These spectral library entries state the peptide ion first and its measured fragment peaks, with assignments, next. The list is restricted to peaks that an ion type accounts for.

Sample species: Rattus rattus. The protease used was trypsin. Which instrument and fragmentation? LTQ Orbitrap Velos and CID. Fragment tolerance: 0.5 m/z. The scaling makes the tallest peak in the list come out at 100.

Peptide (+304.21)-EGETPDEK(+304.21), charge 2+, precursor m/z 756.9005
434.31	49	b1
451.35	24	y1
491.28	11	b2
562.36	31	y2-18
580.40	69	y2
581.39	10	y2 isotope
592.30	9	a3
620.35	52	b3
621.37	8	b3 isotope
677.38	16	y3-18
695.50	11	y3
703.35	26	b4-18
721.43	46	b4
722.43	11	b4 isotope
792.52	53	y4
793.48	14	y4 isotope
893.55	31	y5
894.55	9	y5 isotope
915.50	8	b6-18
933.50	100	b6
934.52	32	b6 isotope
1061.49	9	y7-18
1062.54	27	b7
1063.51	11	b7 isotope
1079.58	52	y7
1080.56	29	y7 isotope
Certainty: almost certain

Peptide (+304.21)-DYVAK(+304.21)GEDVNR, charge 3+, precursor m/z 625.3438
388.36	79	y3
389.42	15	y3 isotope
420.32	98	b1
421.35	12	b1 isotope
503.29	33	y4
561.53	14	y7^2
583.40	33	b2
597.06	31	y8^2
646.49	13	y9^2
654.42	11	a3
682.46	30	b3
686.66	15	b7^2
689.44	39	y6
690.41	18	y6 isotope
728.12	93	y10^2
744.12	100	b8^2
753.54	23	b4
793.72	9	b9^2
850.73	17	b10^2
Certainty: almost certain

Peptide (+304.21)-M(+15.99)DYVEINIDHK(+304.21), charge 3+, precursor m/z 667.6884
294.82	57	y2^2
365.89	8	b3^2
408.95	14	y4^2
451.39	90	y1
465.73	13	y5^2
522.48	39	y6^2
567.30	42	b2
568.30	10	b2 isotope
570.41	15	y2-18
588.43	100	y2
589.43	20	y2 isotope
703.47	89	y3
704.49	21	y3 isotope
718.15	39	y9^2
730.33	30	b3
731.45	11	b3 isotope
775.82	24	b10^2 or y10^2
829.47	38	b4
830.56	11	b4 isotope
930.64	45	y5
931.58	15	y5 isotope
958.53	76	b5
959.53	21	b5 isotope
1071.59	22	b6
1072.62	10	b6 isotope
1185.61	25	b7
1186.59	13	b7 isotope
1413.67	23	b9
1414.66	15	b9 isotope
Certainty: almost certain

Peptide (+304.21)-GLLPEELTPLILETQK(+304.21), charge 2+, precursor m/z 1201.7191
362.35	17	b1
447.44	18	a2
451.31	7	y1
475.31	42	b2
476.31	7	b2 isotope
560.42	13	a3
562.41	4	y2-17
579.42	3	y2
588.44	70	b3
589.43	13	b3 isotope
680.55	12	y3
809.54	8	y4
814.65	7	b5
922.63	16	y5
923.68	9	y5 isotope
943.64	17	b6
944.66	7	b6 isotope
1028.75	4	a7
1035.76	6	y6
1036.74	3	y6 isotope
1056.71	19	b7
1057.70	12	b7 isotope
1139.68	19	b8-18
1140.75	11	b8-18 isotope
1157.75	27	b8
1158.73	15	b8 isotope
1245.82	48	y8
1246.80	24	y8 isotope
1346.85	22	y9
1347.83	13	y9 isotope
1367.84	9	b10
1368.79	8	b10 isotope
1459.94	10	y10
1460.99	10	y10 isotope
1480.88	16	b11
1481.88	11	b11 isotope
1588.95	8	y11
1589.95	7	y11 isotope
1594.02	9	b12
1594.93	8	b12 isotope
1723.00	12	b13
1724.02	8	b13 isotope
1797.10	6	y13-18
1815.11	100	y13
1816.09	92	y13 isotope
1927.99	12	y14
1929.09	10	y14 isotope
1952.06	6	b15
1953.03	4	b15 isotope
Certainty: almost certain